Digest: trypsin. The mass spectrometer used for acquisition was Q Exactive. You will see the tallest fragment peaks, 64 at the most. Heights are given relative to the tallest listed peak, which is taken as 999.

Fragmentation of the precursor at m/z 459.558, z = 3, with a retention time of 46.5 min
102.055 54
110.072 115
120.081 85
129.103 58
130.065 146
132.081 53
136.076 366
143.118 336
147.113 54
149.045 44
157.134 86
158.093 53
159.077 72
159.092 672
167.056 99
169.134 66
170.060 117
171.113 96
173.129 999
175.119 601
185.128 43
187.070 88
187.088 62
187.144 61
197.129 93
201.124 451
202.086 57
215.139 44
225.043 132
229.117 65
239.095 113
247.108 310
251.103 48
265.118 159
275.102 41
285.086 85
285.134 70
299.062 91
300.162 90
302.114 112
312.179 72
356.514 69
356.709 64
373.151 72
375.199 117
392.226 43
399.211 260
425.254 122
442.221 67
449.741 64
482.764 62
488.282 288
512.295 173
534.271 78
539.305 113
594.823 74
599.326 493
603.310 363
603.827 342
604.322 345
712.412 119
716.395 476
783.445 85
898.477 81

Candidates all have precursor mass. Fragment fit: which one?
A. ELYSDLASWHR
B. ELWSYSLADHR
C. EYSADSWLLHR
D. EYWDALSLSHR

EYWDALSLSHR, listed as D. Matched b and y ions stand at 2 for A, 2 for B, 3 for C and 11 for D.

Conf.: 0.99
Peak labels: a1 102.055, immonium H 110.072, immonium Y 136.076, y1-17 158.093, immonium W 159.092, y1 175.119, a2 265.118, b2-18 275.102, y8^3 300.162, y2 312.179, y6^2 356.709, int. WDA 373.151, y7^2 392.226, y3 399.211, y8^2 449.741, y4 512.295, y9-17^2 534.271, y5 599.326, y6 712.412, y7 783.445, y8 898.477